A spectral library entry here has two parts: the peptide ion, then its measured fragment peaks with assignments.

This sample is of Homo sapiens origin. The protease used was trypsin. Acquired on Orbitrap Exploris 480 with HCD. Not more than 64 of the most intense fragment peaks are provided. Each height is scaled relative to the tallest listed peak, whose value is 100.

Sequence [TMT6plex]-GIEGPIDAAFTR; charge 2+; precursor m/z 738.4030
110.07	49	?
112.09	8	R-17 immonium
115.09	6	?
120.08	60	F immonium
136.08	6	?
158.09	12	y1-17
175.12	51	y1
188.16	9	?
230.17	76	tag ion
248.18	12	?
259.14	21	y2-17
259.19	8	a1
276.17	7	y2
287.19	38	b1
317.20	7	?
326.17	10	int PID
372.28	29	a2
376.28	23	?
383.19	9	int GPID
400.28	30	b2
406.21	9	y3-17
430.29	8	?
456.76	8	?
501.32	12	a3
519.81	10	?
529.32	43	b3
565.31	100	y5
568.34	7	?
569.34	8	?
586.34	37	b4
669.39	8	?
696.39	7	?
716.90	7	?
729.91	13	?
765.41	7	?
768.49	7	?
769.49	10	?
796.48	7	b6
797.48	9	?
800.92	7	?
890.47	7	y8
891.48	14	?
910.52	6	?
911.51	42	b7
912.51	62	?
947.49	25	y9
948.50	49	?
982.54	13	b8
983.55	23	?
1053.58	12	b9
1054.58	27	?
1076.54	8	y10
1077.54	25	?
1101.59	7	?
1190.62	10	?
1201.65	8	?
1247.65	20	?
1301.67	13	?
1302.67	13	?
1304.67	13	?
1318.69	42	?
1319.69	73	?
1321.70	61	?
1322.70	64	?
Certainty: very strong, 99%